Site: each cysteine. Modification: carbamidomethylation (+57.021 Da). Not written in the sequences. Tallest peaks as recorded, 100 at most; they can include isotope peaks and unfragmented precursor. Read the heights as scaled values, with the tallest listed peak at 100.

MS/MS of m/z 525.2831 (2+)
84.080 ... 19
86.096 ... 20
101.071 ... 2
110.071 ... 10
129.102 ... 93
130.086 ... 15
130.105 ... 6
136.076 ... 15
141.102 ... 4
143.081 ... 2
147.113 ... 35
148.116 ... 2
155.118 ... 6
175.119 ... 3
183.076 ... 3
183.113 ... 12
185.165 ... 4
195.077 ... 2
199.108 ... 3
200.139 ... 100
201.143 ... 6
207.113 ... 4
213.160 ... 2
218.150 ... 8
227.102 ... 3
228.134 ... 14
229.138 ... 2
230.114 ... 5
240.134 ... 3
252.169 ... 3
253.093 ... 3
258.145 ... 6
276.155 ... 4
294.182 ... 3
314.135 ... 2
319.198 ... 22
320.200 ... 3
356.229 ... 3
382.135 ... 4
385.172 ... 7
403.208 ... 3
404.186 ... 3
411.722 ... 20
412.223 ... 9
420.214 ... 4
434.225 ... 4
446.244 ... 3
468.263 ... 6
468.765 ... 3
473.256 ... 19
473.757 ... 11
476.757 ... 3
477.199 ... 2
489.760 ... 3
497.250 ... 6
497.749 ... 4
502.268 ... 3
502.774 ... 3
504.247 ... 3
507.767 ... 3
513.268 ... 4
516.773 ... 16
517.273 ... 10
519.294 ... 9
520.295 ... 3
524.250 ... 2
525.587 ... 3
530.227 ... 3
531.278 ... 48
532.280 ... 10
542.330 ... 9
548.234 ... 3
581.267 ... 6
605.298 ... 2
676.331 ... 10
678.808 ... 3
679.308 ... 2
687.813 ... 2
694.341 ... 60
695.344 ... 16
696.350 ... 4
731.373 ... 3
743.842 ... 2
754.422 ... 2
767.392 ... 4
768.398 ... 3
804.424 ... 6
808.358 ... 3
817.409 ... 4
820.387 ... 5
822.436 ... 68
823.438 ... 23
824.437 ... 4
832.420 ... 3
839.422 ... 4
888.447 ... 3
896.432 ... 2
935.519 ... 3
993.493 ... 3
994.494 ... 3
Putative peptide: NIKYPDTAK (prob. 0.99)
Mods: none
Chemical formula: C47H76N12O15
Calculated mass: 1048.5553 Da
Intensity explained: 76%
Bonds covered: 8 of 8
Order taken from the database: none
Fragment ions: 200.139 -> a2, 129.102 -> y1-H2O, 822.436 -> y7, 694.341 -> y6, 531.278 -> y5, 147.113 -> y1, 823.438 -> y7 isotope, 319.198 -> y3, 411.722 -> y7^2+, 86.096 -> immonium L/I, 84.080 -> immonium K-NH3, 516.773 -> precursor-NH3^2+, 695.344 -> y6 isotope, 136.076 -> immonium Y, 130.086 -> y1-NH3, 228.134 -> b2, 676.331 -> y6-H2O, 532.280 -> y5 isotope, 517.273 -> precursor-NH3^2+ isotope, 412.223 -> y7^2+ isotope, 519.294 -> b4, 218.150 -> y2, 385.172 -> internal PDTA, 804.424 -> y7-H2O, 468.263 -> y8^2+, 130.105 -> y1-H2O isotope, 201.143 -> a2 isotope, 513.268 -> y5-H2O, 434.225 -> y4, 824.437 -> y7 2nd isotope, 696.350 -> y6 2nd isotope, 504.247 -> internal KYPD, 403.208 -> y7-NH3^2+, 356.229 -> b3, 731.373 -> b6, 832.420 -> b7, 320.200 -> y3 isotope, 468.765 -> y8^2+ isotope, 502.268 -> b4-NH3, 935.519 -> y8, 520.295 -> b4 isotope, 229.138 -> b2 isotope, 477.199 -> internal YPDT, 314.135 -> internal PDT, 148.116 -> y1 isotope
Further peaks fit a co-eluting peptide: AKEDHPEASAYVEK (3+), giving 276.155 -> y2, 581.267 -> b5, 767.392 -> y7, 896.432 -> y8, 993.493 -> y9

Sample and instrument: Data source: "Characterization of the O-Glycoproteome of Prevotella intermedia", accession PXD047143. The specimen is from Prevotella intermedia ATCC 25611 = DSM 20706. Experimental condition: strain: ATCC 25611. Proteins were subjected to digestion with trypsin. Mass spectrometer used: Orbitrap Fusion Lumos.